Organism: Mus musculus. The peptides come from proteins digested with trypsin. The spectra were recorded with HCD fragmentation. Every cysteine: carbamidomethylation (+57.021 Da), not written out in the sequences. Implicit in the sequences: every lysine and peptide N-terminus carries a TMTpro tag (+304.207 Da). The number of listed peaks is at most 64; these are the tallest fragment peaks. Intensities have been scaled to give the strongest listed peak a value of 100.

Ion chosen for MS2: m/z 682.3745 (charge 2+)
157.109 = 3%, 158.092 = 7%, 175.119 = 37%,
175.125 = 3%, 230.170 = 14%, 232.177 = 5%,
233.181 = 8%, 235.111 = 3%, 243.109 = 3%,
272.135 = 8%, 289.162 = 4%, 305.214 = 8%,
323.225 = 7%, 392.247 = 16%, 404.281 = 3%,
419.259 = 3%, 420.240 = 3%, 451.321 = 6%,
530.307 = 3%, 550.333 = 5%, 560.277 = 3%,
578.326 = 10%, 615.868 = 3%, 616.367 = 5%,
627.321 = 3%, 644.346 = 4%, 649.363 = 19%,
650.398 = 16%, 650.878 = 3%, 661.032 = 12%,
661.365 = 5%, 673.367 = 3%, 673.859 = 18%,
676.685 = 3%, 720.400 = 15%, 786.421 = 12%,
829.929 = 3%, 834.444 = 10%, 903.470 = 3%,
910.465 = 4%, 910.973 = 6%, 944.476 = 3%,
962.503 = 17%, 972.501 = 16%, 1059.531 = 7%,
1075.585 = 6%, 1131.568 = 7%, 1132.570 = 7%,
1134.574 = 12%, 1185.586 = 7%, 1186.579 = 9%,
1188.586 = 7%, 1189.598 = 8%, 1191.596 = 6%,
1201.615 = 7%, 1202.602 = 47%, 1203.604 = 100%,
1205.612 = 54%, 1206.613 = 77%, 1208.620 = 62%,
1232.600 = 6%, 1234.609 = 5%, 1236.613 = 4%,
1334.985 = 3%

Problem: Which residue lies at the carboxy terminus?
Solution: Arginine (R)

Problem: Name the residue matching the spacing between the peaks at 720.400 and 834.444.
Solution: Subtraction gives 114.044, which matches the residue mass of asparagine (N) (114.043).

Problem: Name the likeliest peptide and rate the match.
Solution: SWAANQINR
Reliability: 99%
Lower-ranked matches: none close

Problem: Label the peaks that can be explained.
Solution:
175.119: y1
649.363: b3
673.859: precursor-NH3²⁺
962.503: b6
392.247: b1
972.501: y8
720.400: b4
786.421: y7
578.326: b2
834.444: b5
272.135: y2-NH3
305.214: tag ion
158.092: y1-NH3
1075.585: b7
550.333: a2
289.162: y2
644.346: y5
673.367: precursor-H2O²⁺
627.321: y5-NH3
157.109: y1-H2O
530.307: y4

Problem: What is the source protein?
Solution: ER membrane protein complex subunit 2 (Emc2, Q9CRD2), residues 258 to 266.